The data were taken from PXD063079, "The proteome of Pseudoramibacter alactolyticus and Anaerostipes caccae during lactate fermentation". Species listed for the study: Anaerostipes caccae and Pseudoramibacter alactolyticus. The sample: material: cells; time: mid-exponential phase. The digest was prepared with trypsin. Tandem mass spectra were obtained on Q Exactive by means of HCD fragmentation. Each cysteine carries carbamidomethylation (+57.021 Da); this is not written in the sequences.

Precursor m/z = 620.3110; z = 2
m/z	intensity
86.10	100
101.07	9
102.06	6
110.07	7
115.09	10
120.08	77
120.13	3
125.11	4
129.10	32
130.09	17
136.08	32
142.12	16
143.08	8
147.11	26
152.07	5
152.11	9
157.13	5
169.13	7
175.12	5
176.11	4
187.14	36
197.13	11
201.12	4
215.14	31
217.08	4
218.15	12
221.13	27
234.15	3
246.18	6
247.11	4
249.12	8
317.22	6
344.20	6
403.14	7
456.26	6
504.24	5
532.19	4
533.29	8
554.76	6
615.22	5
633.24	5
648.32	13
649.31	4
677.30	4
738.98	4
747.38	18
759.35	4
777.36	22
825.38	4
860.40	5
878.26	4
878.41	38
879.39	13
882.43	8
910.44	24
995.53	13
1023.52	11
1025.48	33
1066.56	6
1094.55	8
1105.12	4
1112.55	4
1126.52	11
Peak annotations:
86.10 L/I immonium
102.06 E immonium
120.08 F immonium
129.10 y1-18
130.09 y1-17
147.11 y1
187.14 a2
197.13 b2-18
215.14 b2
217.08 int DT
221.13 int TF-28
246.18 y2
249.12 int TF
317.22 y3
344.20 b3-18
403.14 int DTDA
504.24 y9-18^2
533.29 y5
554.76 y10-18^2
648.32 y6
759.35 y7-18
777.36 y7
860.40 y8-18
878.41 y8
1025.48 y9
1126.52 y10
Suggested sequence: LTFTEDTDAVK
Match confidence: secure
Mods: none
Monoisotopic mass: 1238.6030 Da
Bonds covered: 9 of 10
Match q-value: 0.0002
Protein's organism: Anaerostipes caccae
Stretches of unproven order: T7-D8